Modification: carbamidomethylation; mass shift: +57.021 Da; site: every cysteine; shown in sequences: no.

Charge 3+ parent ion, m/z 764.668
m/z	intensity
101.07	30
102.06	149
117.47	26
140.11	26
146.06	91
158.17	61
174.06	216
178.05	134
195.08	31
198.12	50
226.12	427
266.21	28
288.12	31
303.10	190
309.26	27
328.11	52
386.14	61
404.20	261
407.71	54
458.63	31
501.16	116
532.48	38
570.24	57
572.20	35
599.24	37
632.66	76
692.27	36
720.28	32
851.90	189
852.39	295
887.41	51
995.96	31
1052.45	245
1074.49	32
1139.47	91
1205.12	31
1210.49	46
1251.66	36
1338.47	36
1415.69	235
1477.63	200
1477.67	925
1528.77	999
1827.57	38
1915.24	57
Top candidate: [+42.0106]-METDAPQPGLASPDSPHDPCK
Assignment confidence: 90%
Competing matches: -
Formula: C95H146N26O36S2
Calculated mass: 2290.9834 Da
Matched intensity: 54%
Backbone bonds with an ion: 8 of 20
Source protein: RNA-binding protein Musashi homolog 1 (MSI1, O43347)
Species: Homo sapiens
Observed mass: 2290.982 Da
Residues whose order the peaks leave open: T3-D4, P6-Q7, P8-A11, P13-D18, P19-K21
Fragment matches: y14 at 1477.67, internal PQ at 226.12, y3 at 404.20, y9 at 1052.45, b1 at 174.06, b2 at 303.10, y16++ at 851.90, imm E at 102.06, b4-H2O at 501.16, a1 at 146.06, y10 at 1139.47, b3-H2O at 386.14, y10++ at 570.24, y17++ at 887.41, internal PQ-CO at 198.12, b5-H2O at 572.20, internal TDA at 288.12, imm Q at 101.07

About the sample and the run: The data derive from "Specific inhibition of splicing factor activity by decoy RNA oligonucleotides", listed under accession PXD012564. Source species: Homo sapiens. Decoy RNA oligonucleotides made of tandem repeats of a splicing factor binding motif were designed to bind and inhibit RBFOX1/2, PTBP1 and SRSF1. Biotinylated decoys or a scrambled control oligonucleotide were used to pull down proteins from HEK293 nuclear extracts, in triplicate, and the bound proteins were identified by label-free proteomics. Sample conditions: strain: HEK293; material: nuclear extract; extract: biotinylated RNA oligonucleotide pull-down. Proteolytic enzyme: trypsin. These spectra were measured on Q Exactive. Fragments with a clear isotope pattern were recalculated as singly charged ions.